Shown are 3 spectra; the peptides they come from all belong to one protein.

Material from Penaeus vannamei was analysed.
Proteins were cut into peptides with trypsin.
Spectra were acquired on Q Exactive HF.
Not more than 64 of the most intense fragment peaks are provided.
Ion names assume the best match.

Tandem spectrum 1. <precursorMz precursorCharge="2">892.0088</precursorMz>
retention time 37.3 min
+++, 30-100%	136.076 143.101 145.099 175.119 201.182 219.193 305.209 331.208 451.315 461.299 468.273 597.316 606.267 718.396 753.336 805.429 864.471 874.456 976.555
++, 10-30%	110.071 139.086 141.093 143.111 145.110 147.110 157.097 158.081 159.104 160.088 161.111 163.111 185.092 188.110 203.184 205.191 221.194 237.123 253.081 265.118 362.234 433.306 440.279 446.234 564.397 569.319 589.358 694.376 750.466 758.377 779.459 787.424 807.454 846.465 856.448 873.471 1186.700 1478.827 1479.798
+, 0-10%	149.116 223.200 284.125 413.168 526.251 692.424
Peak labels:
597.316	b2
451.315	y1
468.273	b1
976.555	y6
136.076	imm Y
305.209	intact tag
1186.700	y8
807.454	b4
433.306	y1-H2O
440.279	a1
569.319	a2
779.459	a4
564.397	y2
750.466	y4
694.376	b3
284.125	PEG internal
526.251	PEGEL internal
413.168	PEGE internal
Putative peptide: (itraq8)-YEPLPEGELK(itraq8)
Confidence: 99%
Lower-ranked matches: none close

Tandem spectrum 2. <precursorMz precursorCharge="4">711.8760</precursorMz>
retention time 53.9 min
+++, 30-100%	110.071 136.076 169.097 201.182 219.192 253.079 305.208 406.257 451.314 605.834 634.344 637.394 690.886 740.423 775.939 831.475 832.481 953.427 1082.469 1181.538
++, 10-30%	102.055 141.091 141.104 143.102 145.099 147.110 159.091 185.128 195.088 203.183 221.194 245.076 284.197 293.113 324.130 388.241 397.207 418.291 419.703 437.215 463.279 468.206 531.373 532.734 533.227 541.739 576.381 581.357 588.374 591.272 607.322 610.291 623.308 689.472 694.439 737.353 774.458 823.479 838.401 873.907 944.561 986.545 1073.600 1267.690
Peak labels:
1082.469	b7
451.314	y1
832.481	y12^2+
634.344	y8^2+
775.939	y11^2+
690.886	y9^2+
637.394	y2
1181.538	b8
953.427	b6
110.071	imm H
740.423	y10^2+
831.475	y4
605.834	y7^2+
406.257	b1
823.479	y12-H2O^2+
737.353	b4
102.055	imm E
944.561	y5
623.308	b3
245.076	DE internal
774.458	y3
159.091	imm W
437.215	LGHE internal
284.197	VLA internal
185.128	LA internal
324.130	GHE internal
1073.600	y6
463.279	b2
1267.690	y8
838.401	b5
195.088	GH internal
Putative peptide: (itraq8)-TGC(cam)NTDEVLAVLGHELGHWK(itraq8)
Confidence: 99%
Lower-ranked matches: none close

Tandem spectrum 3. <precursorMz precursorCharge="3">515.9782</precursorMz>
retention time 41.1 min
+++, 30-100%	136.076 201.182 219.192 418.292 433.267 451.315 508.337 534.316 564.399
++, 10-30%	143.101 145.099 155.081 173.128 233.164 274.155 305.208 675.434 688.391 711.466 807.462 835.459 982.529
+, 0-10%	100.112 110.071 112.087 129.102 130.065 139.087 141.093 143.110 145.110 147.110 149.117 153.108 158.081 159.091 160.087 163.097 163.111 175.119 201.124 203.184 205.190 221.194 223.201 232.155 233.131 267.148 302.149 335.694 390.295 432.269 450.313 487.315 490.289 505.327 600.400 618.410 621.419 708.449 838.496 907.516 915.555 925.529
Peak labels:
451.315	y1
564.399	y2
433.267	b1
534.316	b2
688.391	b4
835.459	b5
305.208	intact tag
807.462	a5
711.466	y3
982.529	b6
302.149	PGF internal
915.555	y5
Putative peptide: (itraq8)-QTPGFFIK(itraq8)
Confidence: 99%
Lower-ranked matches: none close

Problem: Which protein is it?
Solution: CAAX prenyl protease (C7M84_012964, A0A423SXJ3).

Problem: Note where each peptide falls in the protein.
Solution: QTPGFFIK (155-162), YEPLPEGELK (223-232), TGCNTDEVLAVLGHELGHWK (307-326).

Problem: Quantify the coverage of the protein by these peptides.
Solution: 38 of 460 residues; coverage 8%.